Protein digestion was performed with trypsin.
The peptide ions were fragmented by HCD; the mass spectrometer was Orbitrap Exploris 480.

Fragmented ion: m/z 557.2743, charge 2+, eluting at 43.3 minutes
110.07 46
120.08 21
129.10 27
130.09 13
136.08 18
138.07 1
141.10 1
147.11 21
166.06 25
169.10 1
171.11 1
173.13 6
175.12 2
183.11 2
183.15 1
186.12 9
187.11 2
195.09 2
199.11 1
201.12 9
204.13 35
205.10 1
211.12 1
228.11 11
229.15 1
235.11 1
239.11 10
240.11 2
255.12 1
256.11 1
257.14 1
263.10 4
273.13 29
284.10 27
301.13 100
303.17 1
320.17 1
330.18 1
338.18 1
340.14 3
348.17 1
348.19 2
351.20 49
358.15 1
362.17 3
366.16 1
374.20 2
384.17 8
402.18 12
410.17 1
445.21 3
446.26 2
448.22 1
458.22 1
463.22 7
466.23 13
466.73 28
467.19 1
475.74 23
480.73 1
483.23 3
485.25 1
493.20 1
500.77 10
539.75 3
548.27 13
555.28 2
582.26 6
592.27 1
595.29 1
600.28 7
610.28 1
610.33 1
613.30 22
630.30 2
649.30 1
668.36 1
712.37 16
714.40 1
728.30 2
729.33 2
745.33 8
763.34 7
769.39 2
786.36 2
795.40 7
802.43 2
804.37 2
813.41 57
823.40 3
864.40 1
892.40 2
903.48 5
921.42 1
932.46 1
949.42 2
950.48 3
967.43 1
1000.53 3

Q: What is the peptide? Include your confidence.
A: {"YHTVFDFGK": "confident"}

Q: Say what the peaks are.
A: immonium H = 110.07 | immonium F = 120.08 | y1-H2O = 129.10 | y1-NH3 = 130.09 | immonium Y = 136.08 | y1 = 147.11 | int(TV-CO) = 173.13 | int(TV-H2O) = 183.11 | y2-H2O = 186.12 | y2-NH3 = 187.11 | int(TV) = 201.12 | y2 = 204.13 | int(FG) = 205.10 | int(HT-CO) = 211.12 | int(FD-CO) = 235.11 | int(HT) = 239.11 | int(FD) = 263.10 | a2 = 273.13 | b2 = 301.13 | int(HTV-H2O) = 320.17 | int(TVF-H2O) = 330.18 | int(HTV) = 338.18 | int(TVF) = 348.19 | y3 = 351.20 | int(VFD) = 362.17 | b3-H2O = 384.17 | b3 = 402.18 | int(FDF) = 410.17 | y4-H2O = 448.22 | int(TVFD) = 463.22 | y4 = 466.23 | y8-H2O 2+ = 466.73 | int(FDFG) = 467.19 | y8 2+ = 475.74 | b4-H2O = 483.23 | int(HTVF) = 485.25 | parent-H2O 2+ = 548.27 | y5-H2O = 595.29 | y5 = 613.30 | b5-H2O = 630.30 | y6 = 712.37 | b6-H2O = 745.33 | b6 = 763.34 | y7-H2O = 795.40 | y7 = 813.41 | b7-H2O = 892.40 | y8-H2O = 932.46 | b8-H2O = 949.42 | y8 = 950.48 | b8 = 967.43

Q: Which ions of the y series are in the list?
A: y1, y2, y3, y4, y5, y6, y7 and y8.

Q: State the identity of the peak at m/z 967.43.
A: The peak at m/z 967.43 comes from b8, that is, the first 8 residues (YHTVFDFG), charge 1+.

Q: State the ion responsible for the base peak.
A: m/z 301.13: b2, the first 2 residues (YH), charge 1+.

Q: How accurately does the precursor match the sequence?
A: The theoretical m/z is 557.2718, which gives an error of +4.4 ppm.